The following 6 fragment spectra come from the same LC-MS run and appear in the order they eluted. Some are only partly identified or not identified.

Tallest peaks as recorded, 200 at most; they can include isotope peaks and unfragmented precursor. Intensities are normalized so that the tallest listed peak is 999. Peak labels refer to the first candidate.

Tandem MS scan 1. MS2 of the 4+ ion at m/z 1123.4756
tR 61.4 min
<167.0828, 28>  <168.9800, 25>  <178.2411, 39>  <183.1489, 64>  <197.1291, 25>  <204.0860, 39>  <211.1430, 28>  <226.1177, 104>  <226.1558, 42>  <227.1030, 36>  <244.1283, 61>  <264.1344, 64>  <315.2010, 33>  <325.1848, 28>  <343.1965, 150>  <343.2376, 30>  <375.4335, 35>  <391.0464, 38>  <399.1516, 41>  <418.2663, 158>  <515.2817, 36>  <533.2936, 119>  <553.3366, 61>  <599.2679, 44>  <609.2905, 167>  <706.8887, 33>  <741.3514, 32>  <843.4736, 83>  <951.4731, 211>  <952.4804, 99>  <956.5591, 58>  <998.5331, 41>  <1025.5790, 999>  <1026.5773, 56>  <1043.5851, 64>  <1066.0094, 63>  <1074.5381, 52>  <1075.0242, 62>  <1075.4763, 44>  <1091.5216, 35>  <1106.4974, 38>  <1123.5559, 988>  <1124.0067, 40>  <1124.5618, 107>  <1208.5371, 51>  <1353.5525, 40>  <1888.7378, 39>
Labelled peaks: nothing assigned
Putative peptide: no peptide assigned

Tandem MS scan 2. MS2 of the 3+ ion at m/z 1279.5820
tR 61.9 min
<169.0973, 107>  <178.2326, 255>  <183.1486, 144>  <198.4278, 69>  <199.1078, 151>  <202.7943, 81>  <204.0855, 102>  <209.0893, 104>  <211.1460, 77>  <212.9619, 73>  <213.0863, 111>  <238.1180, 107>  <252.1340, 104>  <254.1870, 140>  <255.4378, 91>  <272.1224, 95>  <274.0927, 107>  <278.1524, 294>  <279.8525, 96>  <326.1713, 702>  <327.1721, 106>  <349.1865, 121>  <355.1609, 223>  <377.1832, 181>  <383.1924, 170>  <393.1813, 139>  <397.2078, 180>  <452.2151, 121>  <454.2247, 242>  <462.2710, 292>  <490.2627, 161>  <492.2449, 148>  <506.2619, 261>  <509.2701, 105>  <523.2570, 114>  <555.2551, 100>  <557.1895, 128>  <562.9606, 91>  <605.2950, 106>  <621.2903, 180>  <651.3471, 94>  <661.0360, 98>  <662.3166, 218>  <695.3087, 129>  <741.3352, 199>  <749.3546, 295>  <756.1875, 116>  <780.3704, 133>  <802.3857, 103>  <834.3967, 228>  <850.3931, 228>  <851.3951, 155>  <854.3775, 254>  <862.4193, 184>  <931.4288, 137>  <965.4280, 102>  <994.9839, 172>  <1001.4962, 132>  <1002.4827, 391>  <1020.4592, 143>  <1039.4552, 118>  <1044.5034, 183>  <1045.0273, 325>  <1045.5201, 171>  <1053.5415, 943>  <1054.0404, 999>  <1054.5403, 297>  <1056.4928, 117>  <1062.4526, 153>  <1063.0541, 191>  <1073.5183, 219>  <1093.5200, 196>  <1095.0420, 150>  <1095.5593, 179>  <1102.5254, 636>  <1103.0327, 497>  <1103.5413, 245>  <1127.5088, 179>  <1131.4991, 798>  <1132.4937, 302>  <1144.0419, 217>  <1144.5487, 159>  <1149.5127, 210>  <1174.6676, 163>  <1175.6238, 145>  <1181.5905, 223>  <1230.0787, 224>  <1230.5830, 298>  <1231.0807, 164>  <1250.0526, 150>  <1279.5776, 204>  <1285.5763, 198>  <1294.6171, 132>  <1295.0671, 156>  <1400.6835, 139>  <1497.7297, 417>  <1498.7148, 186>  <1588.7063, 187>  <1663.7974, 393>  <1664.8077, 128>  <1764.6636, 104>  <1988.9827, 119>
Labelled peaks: 1131.4991 y10-H2O; 1132.4937 y10-H2O isotope; 749.3546 y6; 278.1524 y2; 506.2619 y4; 850.3931 y7; 662.3166 b7-NH3; 1149.5127 y10; 1285.5763 y23-H2O++; 1588.7063 y15-H3PO4; 377.1832 b4-H2O; 621.2903 y5; 490.2627 b5-H2O; 851.3951 y7 isotope; 199.1078 a2; 1250.0526 y22-H2O++; 1095.0420 b22-NH3++; 1020.4592 b11-NH3; 393.1813 y3; 1294.6171 b26-H3PO4++; 605.2950 b6-NH3; 209.0893 b2-H2O; 965.4280 y8; 272.1224 internal AAE
Putative peptide: EPAPLNGSAAELPATKEENQTGPTTT(+79.97)PSDTQDLDMK as its M+2 isotope
Confidence: 0.45
Lower-ranked matches: EPAPLNGSAAELPATKEENQTGPTT(+79.97)TPSDTQDLDMK as its M+2 isotope (confidence 0.20); EPAPLNGSAAELPATKEENQTGPT(+79.97)TTPSDTQDLDMK as its M+2 isotope (confidence 0.10); EPAPLNGSAAELPATKEENQTGPTTTPS(+79.97)DTQDLDMK as its M+2 isotope (confidence 0.05); something else (confidence 0.20)
The site of the modification is ambiguous.

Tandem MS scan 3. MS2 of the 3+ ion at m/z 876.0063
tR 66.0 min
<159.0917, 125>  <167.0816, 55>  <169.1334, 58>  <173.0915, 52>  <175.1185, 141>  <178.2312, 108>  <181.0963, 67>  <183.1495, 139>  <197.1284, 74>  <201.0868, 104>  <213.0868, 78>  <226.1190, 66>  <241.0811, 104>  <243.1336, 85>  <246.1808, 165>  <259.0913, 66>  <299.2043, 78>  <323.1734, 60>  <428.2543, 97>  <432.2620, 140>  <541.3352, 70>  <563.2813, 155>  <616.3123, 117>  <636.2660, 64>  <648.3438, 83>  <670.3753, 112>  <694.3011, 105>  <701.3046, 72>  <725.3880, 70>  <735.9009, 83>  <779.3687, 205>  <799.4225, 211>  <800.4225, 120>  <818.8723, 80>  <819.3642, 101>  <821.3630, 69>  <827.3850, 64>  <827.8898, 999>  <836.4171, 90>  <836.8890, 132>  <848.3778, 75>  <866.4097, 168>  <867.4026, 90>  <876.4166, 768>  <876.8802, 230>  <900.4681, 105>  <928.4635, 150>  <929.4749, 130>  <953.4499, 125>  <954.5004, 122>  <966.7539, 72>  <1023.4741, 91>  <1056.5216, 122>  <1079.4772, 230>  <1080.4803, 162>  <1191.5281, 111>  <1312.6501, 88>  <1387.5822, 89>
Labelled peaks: 799.4225 b7; 779.3687 y6-H3PO4; 866.4097 y7-H3PO4; 246.1808 y2; 563.2813 b10-H3PO4++; 928.4635 b8; 432.2620 y3; 929.4749 b8 isotope; 953.4499 y8-H3PO4; 159.0917 Imm-W; 1056.5216 b9; 800.4225 b7 isotope; 616.3123 y5-H3PO4; 670.3753 b6; 900.4681 a8; 428.2543 b4; 299.2043 b3; 541.3352 b5
Putative peptide: KVAELEEEQS(+79.97)QGS(+79.97)SSYS(+79.97)DWVK
Confidence: 0.65
Lower-ranked matches: KVAELEEEQS(+79.97)QGSS(+79.97)SYS(+79.97)DWVK (confidence 0.15); KVAELEEEQSQGS(+79.97)S(+79.97)SYS(+79.97)DWVK (confidence 0.05)
The site of the modification is ambiguous.

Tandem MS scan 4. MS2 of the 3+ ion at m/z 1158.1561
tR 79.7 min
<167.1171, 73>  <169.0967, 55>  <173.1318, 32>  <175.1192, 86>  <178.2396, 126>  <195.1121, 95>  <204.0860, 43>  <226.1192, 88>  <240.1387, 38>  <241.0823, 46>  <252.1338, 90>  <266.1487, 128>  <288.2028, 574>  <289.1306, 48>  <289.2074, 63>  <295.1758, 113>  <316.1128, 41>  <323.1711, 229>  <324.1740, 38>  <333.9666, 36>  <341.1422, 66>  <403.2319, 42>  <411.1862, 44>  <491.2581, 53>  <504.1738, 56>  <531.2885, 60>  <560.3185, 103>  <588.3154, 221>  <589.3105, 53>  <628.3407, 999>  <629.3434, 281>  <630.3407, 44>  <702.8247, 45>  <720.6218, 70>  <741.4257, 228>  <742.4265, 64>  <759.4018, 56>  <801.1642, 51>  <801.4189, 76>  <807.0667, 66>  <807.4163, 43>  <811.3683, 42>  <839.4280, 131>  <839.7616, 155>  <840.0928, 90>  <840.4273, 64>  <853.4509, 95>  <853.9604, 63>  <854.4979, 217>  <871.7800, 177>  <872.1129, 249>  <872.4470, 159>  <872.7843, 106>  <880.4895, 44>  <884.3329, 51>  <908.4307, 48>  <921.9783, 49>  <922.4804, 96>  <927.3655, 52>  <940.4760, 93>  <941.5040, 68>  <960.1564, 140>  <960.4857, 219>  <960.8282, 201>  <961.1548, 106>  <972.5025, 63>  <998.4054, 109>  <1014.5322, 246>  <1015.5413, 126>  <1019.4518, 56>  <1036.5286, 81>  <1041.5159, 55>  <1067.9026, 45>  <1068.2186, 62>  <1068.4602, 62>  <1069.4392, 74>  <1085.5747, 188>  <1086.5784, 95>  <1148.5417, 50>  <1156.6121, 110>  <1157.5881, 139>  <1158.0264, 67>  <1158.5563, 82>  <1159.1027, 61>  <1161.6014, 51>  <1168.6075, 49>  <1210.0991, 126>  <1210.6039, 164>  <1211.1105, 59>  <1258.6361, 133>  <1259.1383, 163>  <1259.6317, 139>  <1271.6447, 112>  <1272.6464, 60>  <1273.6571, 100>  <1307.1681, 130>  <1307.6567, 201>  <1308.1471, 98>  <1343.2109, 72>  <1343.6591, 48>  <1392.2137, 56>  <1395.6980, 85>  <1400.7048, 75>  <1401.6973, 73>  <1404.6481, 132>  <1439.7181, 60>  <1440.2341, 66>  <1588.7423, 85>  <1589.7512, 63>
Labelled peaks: 628.3407 y6; 288.2028 y2; 629.3434 y6 isotope; 1014.5322 y9; 741.4257 y7; 854.4979 y8; 1085.5747 y10; 266.1487 y5++; 1015.5413 y9 isotope; 1271.6447 y12; 1086.5784 y10 isotope; 226.1192 internal PGA; 175.1192 y1; 1588.7423 y15; 1400.7048 y13; 1401.6973 y13 isotope; 742.4265 y7 isotope; 1589.7512 y15 isotope; 289.2074 y2 isotope; 531.2885 y5; 1272.6464 y12 isotope; 289.1306 b2; 630.3407 y6 2nd isotope; 403.2319 y3; 316.1128 internal GEE
Putative peptide: C(+57.02)KS(+79.97)DELQQQQGEEDGAGMEDAAC(+57.02)LLPGADLR as its M+1 isotope
Confidence: 0.85
Lower-ranked matches: something else (confidence 0.15)

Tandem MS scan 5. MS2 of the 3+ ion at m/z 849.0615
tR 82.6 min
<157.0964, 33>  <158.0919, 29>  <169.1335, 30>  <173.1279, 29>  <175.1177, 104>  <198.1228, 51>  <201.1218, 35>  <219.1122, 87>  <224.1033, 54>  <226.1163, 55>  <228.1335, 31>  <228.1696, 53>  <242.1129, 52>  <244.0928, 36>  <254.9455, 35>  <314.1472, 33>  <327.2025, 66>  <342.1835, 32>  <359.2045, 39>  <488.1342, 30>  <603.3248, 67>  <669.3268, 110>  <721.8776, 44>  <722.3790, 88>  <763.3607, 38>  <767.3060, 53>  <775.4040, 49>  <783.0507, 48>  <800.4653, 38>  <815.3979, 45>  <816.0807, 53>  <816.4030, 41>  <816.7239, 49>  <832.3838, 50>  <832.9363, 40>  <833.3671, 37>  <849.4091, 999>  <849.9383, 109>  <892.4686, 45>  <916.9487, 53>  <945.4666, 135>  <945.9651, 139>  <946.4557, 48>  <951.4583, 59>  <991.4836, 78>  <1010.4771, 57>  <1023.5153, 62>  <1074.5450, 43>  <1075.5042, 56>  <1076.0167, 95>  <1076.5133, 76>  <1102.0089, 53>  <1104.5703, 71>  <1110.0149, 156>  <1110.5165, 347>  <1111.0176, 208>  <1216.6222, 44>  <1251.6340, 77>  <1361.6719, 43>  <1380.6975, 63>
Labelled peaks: 1110.5165 y19-H3PO4++ isotope; 1111.0176 y19-H3PO4++ 2nd isotope; 1110.0149 y19-H3PO4++; 945.9651 y16++ isotope; 945.4666 y16++; 175.1177 y1; 722.3790 y12++ isotope; 603.3248 y5; 1075.5042 y18++; 228.1696 b2; 916.9487 y15++; 815.3979 y7; 721.8776 y12++; 816.4030 y7 isotope; 158.0919 y1-NH3
Putative peptide: VKS(+79.97)MEGFQDLLNMRPDQSNVR as its M+1 isotope
Confidence: 0.90
Lower-ranked matches: -

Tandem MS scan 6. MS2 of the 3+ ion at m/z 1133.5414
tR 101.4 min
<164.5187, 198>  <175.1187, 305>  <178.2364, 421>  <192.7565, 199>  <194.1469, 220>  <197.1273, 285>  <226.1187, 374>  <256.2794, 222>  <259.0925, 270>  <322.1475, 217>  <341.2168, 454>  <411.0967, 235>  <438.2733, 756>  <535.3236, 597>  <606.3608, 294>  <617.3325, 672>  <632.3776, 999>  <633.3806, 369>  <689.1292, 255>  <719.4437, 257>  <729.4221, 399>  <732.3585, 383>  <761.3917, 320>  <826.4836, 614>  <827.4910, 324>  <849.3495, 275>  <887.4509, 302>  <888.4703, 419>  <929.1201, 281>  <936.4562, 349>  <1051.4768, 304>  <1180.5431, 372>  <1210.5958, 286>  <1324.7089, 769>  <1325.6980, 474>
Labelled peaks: 632.3776 y6; 438.2733 y4; 826.4836 y8; 535.3236 y5; 341.2168 y3; 729.4221 y7; 633.3806 y6 isotope; 827.4910 y8 isotope
Putative peptide: VMTTLSVLLGVDLGSMDEEEEAAT(+79.97)PPPPPPPK as its M+1 isotope
Confidence: 0.20
Lower-ranked matches: VMTTLS(+79.97)VLLGVDLGSMDEEEEAATPPPPPPPK as its M+1 isotope (confidence 0.20); VMTT(+79.97)LSVLLGVDLGSMDEEEEAATPPPPPPPK as its M+1 isotope (confidence 0.10); VMT(+79.97)TLSVLLGVDLGSMDEEEEAATPPPPPPPK as its M+1 isotope (confidence 0.05); something else (confidence 0.45)
The site of the modification is ambiguous.

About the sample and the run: Species: Mus musculus. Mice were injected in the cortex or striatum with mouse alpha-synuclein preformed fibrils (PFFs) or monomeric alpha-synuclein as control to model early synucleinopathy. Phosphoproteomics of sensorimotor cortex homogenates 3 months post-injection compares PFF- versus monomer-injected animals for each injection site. Conditions of this sample: strain: C57; material: sensorimotor cortex homogenate; treatment: alpha-synuclein preformed fibrils; time: 3 months post-injection; extract: phosphopeptide enrichment (PolyMAC). Proteolysis: trypsin. Acquired on Orbitrap Fusion Lumos with HCD.